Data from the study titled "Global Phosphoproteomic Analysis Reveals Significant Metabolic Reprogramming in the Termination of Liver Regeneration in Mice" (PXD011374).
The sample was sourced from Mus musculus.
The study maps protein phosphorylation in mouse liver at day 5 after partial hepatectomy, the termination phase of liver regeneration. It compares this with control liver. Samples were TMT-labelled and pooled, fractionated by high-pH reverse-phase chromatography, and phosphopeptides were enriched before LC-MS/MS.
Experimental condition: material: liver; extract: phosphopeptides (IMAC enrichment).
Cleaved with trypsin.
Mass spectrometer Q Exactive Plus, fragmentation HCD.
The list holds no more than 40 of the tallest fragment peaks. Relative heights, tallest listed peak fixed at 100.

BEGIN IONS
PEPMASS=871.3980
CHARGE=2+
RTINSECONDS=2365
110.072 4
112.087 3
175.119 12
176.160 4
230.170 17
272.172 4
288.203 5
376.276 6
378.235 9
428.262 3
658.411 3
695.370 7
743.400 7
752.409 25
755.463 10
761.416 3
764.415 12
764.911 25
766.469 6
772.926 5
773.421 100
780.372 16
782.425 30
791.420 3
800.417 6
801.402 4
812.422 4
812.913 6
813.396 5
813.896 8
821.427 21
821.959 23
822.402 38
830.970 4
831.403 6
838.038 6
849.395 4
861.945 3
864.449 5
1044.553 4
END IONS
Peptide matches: {"(+229.16)-GSYQDS(+79.97)LRAS(+79.97)IR": 0.90}
PTMs: a TMT 6/10/11-plex tag on the N-terminus, phosphorylation on S6 and phosphorylation on S10; Chemical formula: C64[13C]4H115N20[15N]O28P2; Error: +0.8 ppm; Share of listed intensity explained: 22%; Bond coverage: 3 of 11; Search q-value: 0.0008; Protein match: Bile salt export pump (Abcb11, Q9QY30); Position in protein: 687-698; Residues whose order the peaks leave open: G1-D5, S6-S10
Peak labels:
parent-98^2 822.402
tag ion 230.170
b(5) 780.372
y(1) 175.119
y(7)-98 864.449
y(2) 288.203
b(6)-98 849.395
y(4)-98 428.262
imm(R-17) 112.087